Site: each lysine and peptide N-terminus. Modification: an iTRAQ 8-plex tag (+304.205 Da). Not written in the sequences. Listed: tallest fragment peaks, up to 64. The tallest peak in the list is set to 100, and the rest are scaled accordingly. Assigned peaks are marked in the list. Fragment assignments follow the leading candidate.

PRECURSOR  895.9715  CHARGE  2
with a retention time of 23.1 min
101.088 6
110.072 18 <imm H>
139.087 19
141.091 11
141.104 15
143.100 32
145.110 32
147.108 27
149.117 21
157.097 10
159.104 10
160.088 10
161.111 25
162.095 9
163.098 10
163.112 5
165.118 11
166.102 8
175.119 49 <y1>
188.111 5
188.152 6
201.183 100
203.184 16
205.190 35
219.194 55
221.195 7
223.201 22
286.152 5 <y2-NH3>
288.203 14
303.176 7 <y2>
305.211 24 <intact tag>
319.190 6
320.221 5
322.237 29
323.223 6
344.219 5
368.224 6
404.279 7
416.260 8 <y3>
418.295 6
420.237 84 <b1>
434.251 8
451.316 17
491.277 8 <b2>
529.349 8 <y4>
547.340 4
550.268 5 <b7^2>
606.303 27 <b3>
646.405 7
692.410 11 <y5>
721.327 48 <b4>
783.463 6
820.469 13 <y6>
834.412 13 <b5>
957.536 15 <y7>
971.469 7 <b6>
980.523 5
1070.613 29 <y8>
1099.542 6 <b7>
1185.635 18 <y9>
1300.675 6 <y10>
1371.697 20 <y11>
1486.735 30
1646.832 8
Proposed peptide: DADDIHQYLLQR [confident]
Chemical formula: C71[13C]7H123N22[15N]O25
Monoisotopic mass: 1789.9266 Da
Matched intensity: 39%
Backbone bonds with an ion: 11 of 11
Protein: Aminopeptidase (A0A3Q1G8D2)
Residues: 917-928
Measured neutral mass: 1789.928 Da

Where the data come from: The sample was sourced from Acanthochromis polyacanthus. Experimental condition: material: whole brain; time: juvenile, 5 weeks old; extract: protein, tryptic peptides, SCX fractionated; mixed channels: control and elevated CO2 (short-term, long-term, inter-generational) for sensitive and tolerant parental phenotypes. The peptides come from proteins digested with trypsin. Data were collected on Q Exactive HF.